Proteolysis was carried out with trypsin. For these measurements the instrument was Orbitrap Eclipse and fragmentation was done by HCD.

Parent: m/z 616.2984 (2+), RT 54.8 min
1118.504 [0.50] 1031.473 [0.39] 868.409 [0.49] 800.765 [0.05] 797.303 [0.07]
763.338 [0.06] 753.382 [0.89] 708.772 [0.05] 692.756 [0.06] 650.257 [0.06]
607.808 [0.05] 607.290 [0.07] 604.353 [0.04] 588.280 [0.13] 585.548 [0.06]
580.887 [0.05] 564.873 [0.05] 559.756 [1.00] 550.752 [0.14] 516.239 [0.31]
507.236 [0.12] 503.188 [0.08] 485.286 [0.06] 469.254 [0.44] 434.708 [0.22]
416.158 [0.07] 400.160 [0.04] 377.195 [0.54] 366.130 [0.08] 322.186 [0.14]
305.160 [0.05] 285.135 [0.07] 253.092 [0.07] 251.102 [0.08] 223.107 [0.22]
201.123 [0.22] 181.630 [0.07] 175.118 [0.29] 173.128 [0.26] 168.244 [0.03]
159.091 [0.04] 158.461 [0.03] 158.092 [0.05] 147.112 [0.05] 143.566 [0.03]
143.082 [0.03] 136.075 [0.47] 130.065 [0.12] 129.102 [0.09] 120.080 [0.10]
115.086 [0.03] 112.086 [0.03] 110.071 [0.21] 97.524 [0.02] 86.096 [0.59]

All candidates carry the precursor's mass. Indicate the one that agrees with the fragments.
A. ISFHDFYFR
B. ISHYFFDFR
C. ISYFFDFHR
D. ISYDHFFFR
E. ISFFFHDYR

ISYDHFFFR, labeled D.

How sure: 99%
Peak assignments: [(86.096, "imm. L/I"), (110.071, "imm. H"), (112.086, "imm. R-NH3"), (120.080, "imm. F"), (136.075, "imm. Y"), (158.092, "y1-NH3"), (173.128, "a2"), (175.118, "y1"), (201.123, "b2"), (223.107, "internal SY-CO"), (251.102, "internal SY"), (253.092, "internal DH"), (285.135, "internal HF"), (305.160, "y2-NH3"), (322.186, "y2"), (366.130, "internal SYD"), (377.195, "y5^2"), (400.160, "internal DHF"), (416.158, "internal YDH"), (434.708, "y6^2"), (469.254, "y3"), (503.188, "internal SYDH"), (507.236, "y7-H2O^2"), (516.239, "y7^2"), (550.752, "y8-H2O^2"), (559.756, "y8^2"), (607.290, "precursor-H2O^2"), (753.382, "y5"), (763.338, "b6"), (868.409, "y6"), (1031.473, "y7"), (1118.504, "y8")]